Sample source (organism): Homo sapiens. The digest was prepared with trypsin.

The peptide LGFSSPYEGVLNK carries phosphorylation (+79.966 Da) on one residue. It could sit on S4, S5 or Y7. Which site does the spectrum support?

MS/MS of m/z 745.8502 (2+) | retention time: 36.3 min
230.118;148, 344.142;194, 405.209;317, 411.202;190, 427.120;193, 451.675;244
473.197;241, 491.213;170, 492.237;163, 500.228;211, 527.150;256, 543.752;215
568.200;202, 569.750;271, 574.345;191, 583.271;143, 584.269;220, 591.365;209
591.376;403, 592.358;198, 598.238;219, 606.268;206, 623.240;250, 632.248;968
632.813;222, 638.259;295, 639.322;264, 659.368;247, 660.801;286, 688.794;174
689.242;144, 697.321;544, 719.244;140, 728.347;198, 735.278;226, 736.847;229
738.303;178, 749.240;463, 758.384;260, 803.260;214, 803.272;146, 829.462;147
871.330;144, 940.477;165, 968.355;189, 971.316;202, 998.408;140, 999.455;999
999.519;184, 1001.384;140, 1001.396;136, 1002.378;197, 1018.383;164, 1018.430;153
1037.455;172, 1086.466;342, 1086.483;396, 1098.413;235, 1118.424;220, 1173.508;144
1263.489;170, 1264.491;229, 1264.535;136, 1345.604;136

On the basis of b5 at 492.237, y8++ at 500.228 and y8 at 999.455, the site that fits is Y7, not S5. Evidence: b4 at 405.209, y8 at 999.455 and y9 at 1086.483. Fits Y7. Does not fit S4. The residue carrying it is Y7: LGFSSPY[+79.9663]EGVLNK.

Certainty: 99%
Peak annotations:
- 999.455: y8
- 1086.483: y9
- 405.209: b4
- 660.801: y11++
- 527.150: PY[+79.9663]EG internal
- 659.368: y6
- 736.847: precursor-H2O++
- 543.752: y9++
- 500.228: y8++
- 491.213: y8-H2O++
- 1018.383: b9
- 492.237: b5
- 1173.508: y10